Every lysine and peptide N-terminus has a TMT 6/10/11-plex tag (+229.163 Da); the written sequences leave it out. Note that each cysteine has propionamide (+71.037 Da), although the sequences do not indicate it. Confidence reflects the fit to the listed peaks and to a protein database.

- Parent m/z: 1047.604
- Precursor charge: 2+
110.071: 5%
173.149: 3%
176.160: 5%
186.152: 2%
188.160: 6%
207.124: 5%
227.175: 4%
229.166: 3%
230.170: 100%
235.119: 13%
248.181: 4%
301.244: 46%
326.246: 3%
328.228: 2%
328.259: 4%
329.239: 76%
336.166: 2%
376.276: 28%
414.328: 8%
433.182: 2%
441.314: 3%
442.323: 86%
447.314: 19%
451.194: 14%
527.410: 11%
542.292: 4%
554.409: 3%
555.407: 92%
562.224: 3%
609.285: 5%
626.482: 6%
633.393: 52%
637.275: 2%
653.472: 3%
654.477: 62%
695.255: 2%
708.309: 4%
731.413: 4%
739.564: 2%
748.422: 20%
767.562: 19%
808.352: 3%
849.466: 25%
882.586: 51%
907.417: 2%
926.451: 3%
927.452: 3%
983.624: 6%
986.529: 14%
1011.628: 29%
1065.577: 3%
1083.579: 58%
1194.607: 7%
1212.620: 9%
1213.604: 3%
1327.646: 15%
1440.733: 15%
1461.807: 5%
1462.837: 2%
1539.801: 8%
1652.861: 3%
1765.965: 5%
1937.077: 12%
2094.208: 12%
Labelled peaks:
230.17,cleaved tag
555.41,b3
442.32,b2
329.24,b1
654.48,b4
1083.58,y7
633.39,y3
882.59,b6
301.24,a1
1011.63,b7
376.28,y1
849.47,y5
748.42,y4
447.31,y2
767.56,b5
1440.73,y10
1327.65,y9
986.53,y6
451.19,PHTD internal
235.12,PH internal
2094.21,precursor
527.41,a3
1212.62,y8
1539.80,y11
414.33,a2
1194.61,y8-H2O
626.48,a4
207.12,PH-CO internal
110.07,imm H
1461.81,b11
1765.97,y13
731.41,b11^2
708.31,PHTDWA internal
227.18,LL internal
542.29,y7^2
1065.58,y7-H2O
326.25,LLV internal
637.28,PHTDW internal
739.56,a5
336.17,PHT internal
Putative peptide: VLLVIDEPHTDWAK (0.99)
Mods: only the fixed ones
Chemical formula: C92[13C]8H158N20[15N]2O26
Monoisotopic mass: 2093.1927 Da
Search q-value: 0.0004
Protein: Synapsin-1 (Syn1, O88935)
Residues: 115-128
Protein's organism: Mus musculus

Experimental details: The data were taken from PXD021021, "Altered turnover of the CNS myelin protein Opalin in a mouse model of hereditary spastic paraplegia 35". Sample from Mus musculus. Sample conditions: material: brain myelin; mixed conditions: wild type and FA2H knockout at 6, 13 and 17 months. Digest: trypsin. What were the spectra measured on? LTQ Orbitrap Velos. Fragments with a clear isotope pattern were recalculated as singly charged ions.